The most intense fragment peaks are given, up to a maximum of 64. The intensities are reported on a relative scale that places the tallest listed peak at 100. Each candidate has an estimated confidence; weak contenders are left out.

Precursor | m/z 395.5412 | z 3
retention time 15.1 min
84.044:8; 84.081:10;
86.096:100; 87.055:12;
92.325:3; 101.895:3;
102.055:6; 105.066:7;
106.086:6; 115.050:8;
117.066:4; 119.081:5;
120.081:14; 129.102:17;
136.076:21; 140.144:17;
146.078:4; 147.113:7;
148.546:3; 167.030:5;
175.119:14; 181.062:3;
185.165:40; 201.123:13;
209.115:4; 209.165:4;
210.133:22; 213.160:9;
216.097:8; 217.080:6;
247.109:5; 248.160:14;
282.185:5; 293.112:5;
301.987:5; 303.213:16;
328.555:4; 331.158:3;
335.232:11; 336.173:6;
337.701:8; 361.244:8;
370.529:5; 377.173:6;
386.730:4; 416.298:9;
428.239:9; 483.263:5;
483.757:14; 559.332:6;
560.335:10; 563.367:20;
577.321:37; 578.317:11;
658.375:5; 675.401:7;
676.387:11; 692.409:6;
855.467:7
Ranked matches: {"GGSQYEFIKR": "confident"}
Mods: none
Intensity explained: 47%
Bond coverage: 7 of 9
Measured neutral mass: 1183.602 Da
Order taken from the database: S3-Q4
Assignments: 84.04 -> E-H2O immonium | 84.08 -> K-NH3 immonium | 86.10 -> L/I immonium | 87.06 -> a(2) | 102.06 -> E immonium | 115.05 -> b(2) | 120.08 -> F immonium | 136.08 -> Y immonium | 175.12 -> y(1) | 216.10 -> SQ internal | 282.19 -> y(4) 2+ | 293.11 -> YE internal | 303.21 -> y(2) | 337.70 -> y(5)-H2O 2+ | 416.30 -> y(3) | 428.24 -> y(6) 2+ | 483.26 -> y(7)-H2O 2+ | 483.76 -> y(7)-NH3 2+ | 563.37 -> y(4) | 692.41 -> y(5) | 855.47 -> y(6)

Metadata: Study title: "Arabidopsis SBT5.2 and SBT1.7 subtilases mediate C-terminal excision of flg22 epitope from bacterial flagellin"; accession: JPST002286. Experimental condition: organism: Arabidopsis thaliana; strain: Columbia; material: native 2D gel piece of submerged culture medium; genotype: wild type; medium: B5 liquid medium with 1% sucrose; extract: in-gel Lys-C/trypsin digest. The protease used was trypsin. Setup: Q Exactive, HCD.